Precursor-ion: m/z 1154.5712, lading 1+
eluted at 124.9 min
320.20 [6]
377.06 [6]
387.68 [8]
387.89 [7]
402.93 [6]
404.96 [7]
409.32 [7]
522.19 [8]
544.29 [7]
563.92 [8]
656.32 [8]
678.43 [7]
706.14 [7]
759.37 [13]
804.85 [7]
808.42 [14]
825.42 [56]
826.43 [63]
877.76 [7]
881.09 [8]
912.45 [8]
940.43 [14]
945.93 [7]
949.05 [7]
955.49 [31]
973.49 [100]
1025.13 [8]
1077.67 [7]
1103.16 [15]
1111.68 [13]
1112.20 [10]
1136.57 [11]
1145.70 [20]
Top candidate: TLDPQTGLFY
ID confidence: 0.99
Molecular formula: C54H79N11O17
Monoisotopic mass: 1153.5655 Da
Error: -1.4 ppm
Matched intensity: 58%
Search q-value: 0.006
Protein: BRCA2-interacting transcriptional repressor EMSY (EMSY, Q7Z589)
Precursor neutral mass: 1153.564 Da
Annotation: b6 at 656.32, b8-18 at 808.42, y7 at 825.42, b8 at 826.43, y8 at 940.43, b9-18 at 955.49, b9 at 973.49, prec-18 at 1136.57

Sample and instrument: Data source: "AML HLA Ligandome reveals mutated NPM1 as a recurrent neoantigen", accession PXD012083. Source organism: Homo sapiens. Experimental condition: material: peripheral blood mononuclear cells; clinical group: acute myeloid leukemia; extract: HLA-bound peptides (immunoprecipitation). No protease was added before measurement. For these spectra the fragmentation method was CID.